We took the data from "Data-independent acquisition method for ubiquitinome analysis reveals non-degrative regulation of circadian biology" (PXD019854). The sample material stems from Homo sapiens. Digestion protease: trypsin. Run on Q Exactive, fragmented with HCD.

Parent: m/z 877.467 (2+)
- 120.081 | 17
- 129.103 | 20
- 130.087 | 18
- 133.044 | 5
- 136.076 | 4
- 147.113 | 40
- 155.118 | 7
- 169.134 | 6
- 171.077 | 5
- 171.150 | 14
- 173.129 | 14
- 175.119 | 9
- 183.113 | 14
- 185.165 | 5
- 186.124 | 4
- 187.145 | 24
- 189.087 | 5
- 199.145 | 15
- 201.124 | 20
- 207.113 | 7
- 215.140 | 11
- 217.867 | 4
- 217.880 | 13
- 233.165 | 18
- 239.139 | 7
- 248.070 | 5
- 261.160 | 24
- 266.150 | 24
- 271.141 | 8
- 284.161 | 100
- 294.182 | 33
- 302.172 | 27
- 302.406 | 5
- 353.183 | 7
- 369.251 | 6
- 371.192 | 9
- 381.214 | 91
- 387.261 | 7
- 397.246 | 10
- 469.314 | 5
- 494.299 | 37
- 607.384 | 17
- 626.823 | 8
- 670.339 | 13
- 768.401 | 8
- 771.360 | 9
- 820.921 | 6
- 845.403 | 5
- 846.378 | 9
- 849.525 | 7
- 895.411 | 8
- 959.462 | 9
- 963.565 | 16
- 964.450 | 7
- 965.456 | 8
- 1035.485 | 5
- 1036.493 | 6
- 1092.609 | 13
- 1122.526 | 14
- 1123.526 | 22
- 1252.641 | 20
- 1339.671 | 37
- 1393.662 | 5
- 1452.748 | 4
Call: ISTLSC(cam)ENK(gg)IISFK
Reliability: very likely, 90%
Mods: carbamidomethylation on C6 and a diglycine remnant of ubiquitin on K9; Intensity explained: 68%; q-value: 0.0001; Protein: Interleukin-18 (IL18, Q14116); Position in protein: 107-120; Precursor neutral mass: 1752.919 Da
Matched peaks: 120.081: Imm-F; 129.103: y1-H2O; 130.087: y1-NH3; 133.044: Imm-C(cam); 147.113: y1; 171.077: internal-ST-H2O; 173.129: a2; 183.113: b2-H2O; 187.145: internal-TL-CO; 189.087: internal-ST; 201.124: b2; 215.140: internal-TL; 248.070: internal-SC(cam); 284.161: b3-H2O; 294.182: y2; 302.172: b3; 381.214: y3; 397.246: b4-H2O; 469.314: internal-K(gg)II; 494.299: y4; 607.384: y5; 626.823: y9 2+; 670.339: y10 2+; 768.401: y12-H2O 2+; 820.921: y13 2+; 849.525: y6; 963.565: y7; 1092.609: y8; 1252.641: y9; 1339.671: y10; 1452.748: y11